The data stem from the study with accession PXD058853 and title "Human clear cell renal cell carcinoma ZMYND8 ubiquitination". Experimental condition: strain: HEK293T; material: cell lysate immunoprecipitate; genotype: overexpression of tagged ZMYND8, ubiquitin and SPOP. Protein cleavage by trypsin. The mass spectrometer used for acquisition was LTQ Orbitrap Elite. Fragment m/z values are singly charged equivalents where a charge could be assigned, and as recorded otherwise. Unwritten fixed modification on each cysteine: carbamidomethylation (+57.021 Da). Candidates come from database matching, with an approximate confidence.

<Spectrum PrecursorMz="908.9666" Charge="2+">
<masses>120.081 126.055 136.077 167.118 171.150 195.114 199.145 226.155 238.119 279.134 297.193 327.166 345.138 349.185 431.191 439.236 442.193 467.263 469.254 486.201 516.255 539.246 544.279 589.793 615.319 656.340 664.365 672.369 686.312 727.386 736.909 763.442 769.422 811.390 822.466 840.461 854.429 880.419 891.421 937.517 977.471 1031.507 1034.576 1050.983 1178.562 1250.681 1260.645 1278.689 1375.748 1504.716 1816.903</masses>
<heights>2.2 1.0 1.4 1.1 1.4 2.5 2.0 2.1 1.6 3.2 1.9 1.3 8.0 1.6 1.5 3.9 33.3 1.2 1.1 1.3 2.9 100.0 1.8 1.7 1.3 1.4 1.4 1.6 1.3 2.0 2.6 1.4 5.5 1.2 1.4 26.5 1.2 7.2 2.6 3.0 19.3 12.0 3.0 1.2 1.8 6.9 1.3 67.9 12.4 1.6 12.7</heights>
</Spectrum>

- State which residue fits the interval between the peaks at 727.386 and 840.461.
  They sit 113.075 apart, and that matches leucine or isoleucine (L/I) (residue mass 113.084).

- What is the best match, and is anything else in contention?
  APKPEGFLPPPFPPPGGD
Conf.: confident, 99%
Alternative assignments: none

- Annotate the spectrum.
  120.08 [imm. F]; 167.12 [int. PP-CO]; 195.11 [int. PP]; 226.16 [int. PK]; 297.19 [b3]; 345.14 [y4]; 349.19 [int. PPPG]; 431.19 [int. PEGF]; 439.24 [int. PPPF]; 442.19 [y5]; 469.25 [b9 2+]; 539.25 [y6]; 544.28 [int. PEGFL]; 656.34 [int. PKPEGF]; 686.31 [y7]; 727.39 [b7]; 736.91 [b14 2+]; 822.47 [b8-H2O]; 840.46 [b8]; 880.42 [y9]; 937.52 [b9]; 977.47 [y10]; 1034.58 [b10]; 1278.69 [b12]; 1375.75 [b13]

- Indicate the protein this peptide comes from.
  RNA-binding protein EWS (EWSR1, Q01844), residues 545 to 562.

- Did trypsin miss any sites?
  None.